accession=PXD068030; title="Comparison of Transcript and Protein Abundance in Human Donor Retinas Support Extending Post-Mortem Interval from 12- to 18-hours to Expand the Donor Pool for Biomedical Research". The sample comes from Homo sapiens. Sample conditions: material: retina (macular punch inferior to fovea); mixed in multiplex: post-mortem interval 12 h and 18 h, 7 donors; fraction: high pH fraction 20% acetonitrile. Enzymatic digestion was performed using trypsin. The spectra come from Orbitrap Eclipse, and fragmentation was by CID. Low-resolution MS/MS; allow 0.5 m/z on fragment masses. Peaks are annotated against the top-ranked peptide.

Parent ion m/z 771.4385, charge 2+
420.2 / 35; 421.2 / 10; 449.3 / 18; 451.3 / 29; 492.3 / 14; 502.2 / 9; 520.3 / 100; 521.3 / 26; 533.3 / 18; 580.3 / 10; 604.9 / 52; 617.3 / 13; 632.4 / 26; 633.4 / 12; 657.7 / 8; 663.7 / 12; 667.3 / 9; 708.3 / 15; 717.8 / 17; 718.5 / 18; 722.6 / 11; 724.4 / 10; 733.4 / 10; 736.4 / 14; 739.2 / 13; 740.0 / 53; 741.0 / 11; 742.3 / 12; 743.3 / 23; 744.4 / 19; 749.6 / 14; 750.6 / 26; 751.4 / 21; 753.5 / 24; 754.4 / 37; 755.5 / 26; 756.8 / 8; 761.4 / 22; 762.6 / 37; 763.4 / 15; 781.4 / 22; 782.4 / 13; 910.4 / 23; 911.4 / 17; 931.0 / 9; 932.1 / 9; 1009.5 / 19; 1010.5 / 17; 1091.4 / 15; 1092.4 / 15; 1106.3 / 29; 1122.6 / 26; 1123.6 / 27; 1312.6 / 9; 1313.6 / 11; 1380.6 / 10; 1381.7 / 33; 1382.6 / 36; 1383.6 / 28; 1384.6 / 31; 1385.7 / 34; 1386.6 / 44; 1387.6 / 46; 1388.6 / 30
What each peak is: b1 = 420.2; b1 13C = 421.2; y1 = 451.3; b2 = 533.3; y2 = 580.3; b3 = 632.4; b3 13C = 633.4; y3 = 667.3; y4 = 724.4; a4 = 733.4; b4-H2O = 743.3; b4 = 761.4; parent-H2O++ = 762.6; y5 = 781.4; y5 13C = 782.4; y6 = 910.4; y6 13C = 911.4; y7 = 1009.5; b8 = 1091.4; y8 = 1122.6
Rank 1: [TMTpro]-DIVEGGSEK[TMTpro] [99%]
Intensity explained: 27%
Backbone bonds with an ion: 8 of 8
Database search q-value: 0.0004
Source protein: Synaptotagmin-3 (SYT3, Q9BQG1)
Position in protein: 421-429
Species: Homo sapiens